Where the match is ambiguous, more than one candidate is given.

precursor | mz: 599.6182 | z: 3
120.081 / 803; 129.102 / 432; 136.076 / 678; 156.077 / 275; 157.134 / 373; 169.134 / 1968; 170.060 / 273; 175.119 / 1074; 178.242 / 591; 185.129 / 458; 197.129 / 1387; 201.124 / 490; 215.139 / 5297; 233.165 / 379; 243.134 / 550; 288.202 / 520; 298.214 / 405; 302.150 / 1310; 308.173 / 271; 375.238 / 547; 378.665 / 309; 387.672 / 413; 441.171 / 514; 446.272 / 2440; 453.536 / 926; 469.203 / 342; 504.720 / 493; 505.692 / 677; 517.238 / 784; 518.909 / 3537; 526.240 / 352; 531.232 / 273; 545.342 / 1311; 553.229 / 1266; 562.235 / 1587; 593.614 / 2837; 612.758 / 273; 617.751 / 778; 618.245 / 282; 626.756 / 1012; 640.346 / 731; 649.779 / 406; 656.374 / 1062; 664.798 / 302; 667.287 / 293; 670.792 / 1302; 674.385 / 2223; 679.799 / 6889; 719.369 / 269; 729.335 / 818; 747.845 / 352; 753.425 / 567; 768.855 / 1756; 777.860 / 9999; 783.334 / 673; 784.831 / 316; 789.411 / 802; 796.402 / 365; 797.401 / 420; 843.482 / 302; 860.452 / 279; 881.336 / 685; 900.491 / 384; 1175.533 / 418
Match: EIPVPAEYADEVASLR with a calcium ion in place of two protons (+37.947 Da); the site is not settled (0.90)
Explained peaks: immonium Y 136.076; internal PV-CO 169.134; y1 175.119; internal PV 197.129; internal SL 201.124; a2 215.139; b2 243.134; y2 288.202; y3 375.238; y4 446.272; y14 3+ 518.909; y5 545.342; prec-H2O 3+ 593.614; y6-H2O 656.374; y12-H2O 2+ 670.792; y6 674.385; y12 2+ 679.799; y13 2+ 729.335; y14-H2O 2+ 768.855; y14 2+ 777.860; y7 789.411; y8 860.452

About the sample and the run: Source species: Moorella thermoacetica ATCC 39073. Sample conditions: strain: ATCC 39073. Digestion was done with trypsin. MS2 spectra: HCD, acquired on Orbitrap Fusion Lumos.